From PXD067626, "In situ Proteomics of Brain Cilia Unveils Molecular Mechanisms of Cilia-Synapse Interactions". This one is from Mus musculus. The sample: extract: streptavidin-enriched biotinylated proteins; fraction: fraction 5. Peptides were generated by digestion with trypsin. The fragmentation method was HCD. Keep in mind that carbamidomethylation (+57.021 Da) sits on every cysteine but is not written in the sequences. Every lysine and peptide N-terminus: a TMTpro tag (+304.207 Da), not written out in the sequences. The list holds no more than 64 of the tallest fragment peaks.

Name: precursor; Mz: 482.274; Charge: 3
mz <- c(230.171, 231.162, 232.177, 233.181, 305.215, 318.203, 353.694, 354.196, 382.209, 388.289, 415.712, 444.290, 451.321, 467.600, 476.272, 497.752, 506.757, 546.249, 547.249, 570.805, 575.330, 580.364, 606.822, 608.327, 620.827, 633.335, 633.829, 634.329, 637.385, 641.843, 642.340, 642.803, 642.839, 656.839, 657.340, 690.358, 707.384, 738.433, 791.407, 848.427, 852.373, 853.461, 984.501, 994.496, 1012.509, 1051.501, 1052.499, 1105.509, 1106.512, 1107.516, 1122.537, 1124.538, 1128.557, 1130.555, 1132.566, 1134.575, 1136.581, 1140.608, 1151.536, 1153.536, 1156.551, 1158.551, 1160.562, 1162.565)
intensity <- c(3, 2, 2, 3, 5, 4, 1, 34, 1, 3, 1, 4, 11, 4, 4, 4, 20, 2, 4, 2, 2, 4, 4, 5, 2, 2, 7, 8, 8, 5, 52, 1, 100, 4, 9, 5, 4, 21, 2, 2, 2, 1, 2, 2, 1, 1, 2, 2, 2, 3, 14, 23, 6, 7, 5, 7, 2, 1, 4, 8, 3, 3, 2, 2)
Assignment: RMN[Deamidated]TGEK
How sure: 99%
Modifications: deamidation on N3
Molecular formula: C48[13C]14H107N13[15N]4O19S
Monoisotopic mass: 1443.8001 Da
Explained intensity: 24%
Source protein: Syntaxin-binding protein 1 (Stxbp1, O08599)
Observed mass: 1443.800 Da
Stretches of unproven order: none
Labelled peaks: 231.16 b1^2+ | 305.22 whole tag | 354.20 b3^2+ | 451.32 y1 | 476.27 precursor-H2O^3+ | 497.75 b6^2+ | 575.33 b2-NH3 | 580.36 y2 | 637.39 y3 | 690.36 b3-NH3 | 707.38 b3 | 738.43 y4 | 791.41 b4-NH3 | 848.43 b5-NH3 | 853.46 y5 | 984.50 y6 | 994.50 b6